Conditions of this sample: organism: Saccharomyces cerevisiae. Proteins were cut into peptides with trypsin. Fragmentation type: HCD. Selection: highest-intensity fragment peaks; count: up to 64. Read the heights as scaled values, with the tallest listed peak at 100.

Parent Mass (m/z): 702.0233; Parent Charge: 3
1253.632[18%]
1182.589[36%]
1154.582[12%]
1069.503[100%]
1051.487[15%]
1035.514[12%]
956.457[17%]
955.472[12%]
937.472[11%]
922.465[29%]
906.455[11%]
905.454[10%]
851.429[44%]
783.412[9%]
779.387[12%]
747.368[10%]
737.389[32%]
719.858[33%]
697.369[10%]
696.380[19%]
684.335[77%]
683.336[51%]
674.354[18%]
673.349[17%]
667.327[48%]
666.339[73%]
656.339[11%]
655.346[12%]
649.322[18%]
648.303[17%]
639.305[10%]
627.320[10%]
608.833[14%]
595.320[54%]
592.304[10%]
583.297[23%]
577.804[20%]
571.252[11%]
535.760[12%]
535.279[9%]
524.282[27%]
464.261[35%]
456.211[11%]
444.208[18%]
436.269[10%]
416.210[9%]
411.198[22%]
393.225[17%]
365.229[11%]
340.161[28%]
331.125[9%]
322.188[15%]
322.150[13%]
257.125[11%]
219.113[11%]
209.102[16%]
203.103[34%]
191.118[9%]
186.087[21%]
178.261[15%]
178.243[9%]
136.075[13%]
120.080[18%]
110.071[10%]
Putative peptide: FAVQHISGDGGLANAAAIAHPS
Reliability: confident, 99%
Mods: none
Error: -0.8 ppm
Intensity explained: 58%
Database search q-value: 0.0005
Observed mass: 2103.048 Da
Residues the ladder does not order: F1-A2, V3-H5, G8-D9, P21-S22
Peak labels: 110.071 is immonium H, 120.080 is immonium F, 186.087 is internal AN, 191.118 is a2, 203.103 is y2, 209.102 is internal AH, 219.113 is b2, 257.125 is internal ANA, 322.150 is y3-H2O, 322.188 is internal IAH, 340.161 is y3, 393.225 is internal AIAH, 411.198 is y4, 524.282 is y5, 583.297 is b5, 595.320 is y6, 627.320 is b13 2+, 684.335 is b14 2+, 696.380 is b6, 719.858 is b15 2+, 737.389 is y8, 783.412 is b7, 851.429 is y9, 905.454 is y10-NH3, 906.455 is y10-NH3 iso1, 922.465 is y10, 955.472 is b9, 1051.487 is b11-H2O, 1069.503 is b11, 1182.589 is b12, 1253.632 is b13